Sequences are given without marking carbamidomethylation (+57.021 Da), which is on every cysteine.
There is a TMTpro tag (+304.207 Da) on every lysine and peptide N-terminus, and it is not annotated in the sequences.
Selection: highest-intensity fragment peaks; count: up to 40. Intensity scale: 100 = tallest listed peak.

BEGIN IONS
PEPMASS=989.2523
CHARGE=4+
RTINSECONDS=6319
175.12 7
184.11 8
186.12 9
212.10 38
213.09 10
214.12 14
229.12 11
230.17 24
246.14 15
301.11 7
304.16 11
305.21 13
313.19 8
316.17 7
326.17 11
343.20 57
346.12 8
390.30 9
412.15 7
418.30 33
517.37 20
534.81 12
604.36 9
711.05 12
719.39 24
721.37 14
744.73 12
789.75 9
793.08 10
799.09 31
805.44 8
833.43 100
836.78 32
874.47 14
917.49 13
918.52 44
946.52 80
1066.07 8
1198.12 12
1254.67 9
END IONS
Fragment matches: 246.14 (y2); 343.20 (y3); 534.81 (b4²⁺); 721.37 (b7²⁺); 1066.07 (b11²⁺); 711.05 (b11³⁺); 744.73 (b12³⁺); 1198.12 (b13²⁺); 799.09 (b13³⁺); 1254.67 (b14²⁺); 836.78 (b14³⁺); 874.47 (b15³⁺); 917.49 (b16³⁺); 229.12 (y2-NH3); 326.17 (y3-NH3); 346.12 (internal CQG); 305.21 (intact tag)
Best match: KSEDEEDAAKDTYIIECQGIGMTNPNL [good, 90%]
Calculated mass: 3952.9856 Da; Precursor mass error: -1.4 ppm; Explained intensity: 37%; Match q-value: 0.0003; Measured neutral mass: 3952.980 Da

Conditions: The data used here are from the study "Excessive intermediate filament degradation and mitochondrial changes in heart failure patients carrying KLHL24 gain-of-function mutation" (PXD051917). Species of origin: Homo sapiens. Proteins were digested with trypsin. The peptide ions were fragmented by HCD; the mass spectrometer was Orbitrap Exploris 480.